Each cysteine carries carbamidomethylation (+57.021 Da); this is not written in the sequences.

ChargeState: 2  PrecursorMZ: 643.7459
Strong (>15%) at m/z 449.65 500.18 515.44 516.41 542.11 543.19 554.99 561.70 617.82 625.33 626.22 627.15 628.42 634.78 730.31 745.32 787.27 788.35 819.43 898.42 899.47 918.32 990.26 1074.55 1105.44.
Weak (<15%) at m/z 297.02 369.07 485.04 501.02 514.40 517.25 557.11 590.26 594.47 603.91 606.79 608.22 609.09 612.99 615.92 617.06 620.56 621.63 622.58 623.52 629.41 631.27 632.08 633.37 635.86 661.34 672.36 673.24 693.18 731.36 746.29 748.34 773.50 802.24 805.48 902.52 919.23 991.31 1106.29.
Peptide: EAPAMGGMGGMDY [99%]
Modifications: none
Calculated monoisotopic mass: 1285.4777 Da
Explained intensity: 45%
Measured neutral mass: 1285.477 Da
Order taken from the database: E1-A4, G10-M11
Fragment matches: 787.27 = y8, 634.78 = prec-H2O^2, 500.18 = b5, 745.32 = b8, 918.32 = y9, 542.11 = y5, 788.35 = y8+i, 730.31 = y7, 1105.44 = b12, 501.02 = b5+i, 919.23 = y9+i, 297.02 = y2, 369.07 = b4, 802.24 = b9, 673.24 = y6, 746.29 = b8+i, 1106.29 = b12+i, 731.36 = y7+i, 485.04 = y4

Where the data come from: Digestion of the proteins employed trypsin. The spectra were recorded with CID fragmentation. Expect fragment mass errors of up to 0.5 m/z.